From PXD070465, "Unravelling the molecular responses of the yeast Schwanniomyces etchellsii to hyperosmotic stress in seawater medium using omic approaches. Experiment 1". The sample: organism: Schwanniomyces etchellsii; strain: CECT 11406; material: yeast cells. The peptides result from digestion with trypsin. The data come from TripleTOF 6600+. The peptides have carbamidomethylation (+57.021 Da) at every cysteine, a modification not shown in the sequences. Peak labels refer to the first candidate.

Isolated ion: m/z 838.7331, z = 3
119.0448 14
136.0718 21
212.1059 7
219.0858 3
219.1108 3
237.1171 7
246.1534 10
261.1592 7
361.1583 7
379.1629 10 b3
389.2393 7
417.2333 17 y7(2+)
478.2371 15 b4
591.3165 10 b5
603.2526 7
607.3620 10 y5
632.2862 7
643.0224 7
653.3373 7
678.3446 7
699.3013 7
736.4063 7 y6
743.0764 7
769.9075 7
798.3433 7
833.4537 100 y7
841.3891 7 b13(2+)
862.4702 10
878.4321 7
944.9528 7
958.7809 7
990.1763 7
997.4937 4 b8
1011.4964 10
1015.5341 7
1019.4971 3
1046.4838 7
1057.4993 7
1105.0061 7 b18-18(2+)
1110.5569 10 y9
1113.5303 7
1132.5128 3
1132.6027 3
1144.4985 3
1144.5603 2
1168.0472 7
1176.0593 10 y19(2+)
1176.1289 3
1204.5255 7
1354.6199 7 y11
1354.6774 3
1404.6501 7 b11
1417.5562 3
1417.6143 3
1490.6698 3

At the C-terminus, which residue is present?
Arginine, i.e. R.

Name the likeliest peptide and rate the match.
YTNVLDKYYDENYPEFATLR [99%]

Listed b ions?
b3, b4, b5, b8, b11 and b13.

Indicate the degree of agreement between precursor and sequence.
Calculation gives m/z 838.7323, hence an error of +1.0 ppm.

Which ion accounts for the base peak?
The peak at m/z 833.4537 is assigned to y7, which represents the last 7 residues (PEFATLR), charge 1+.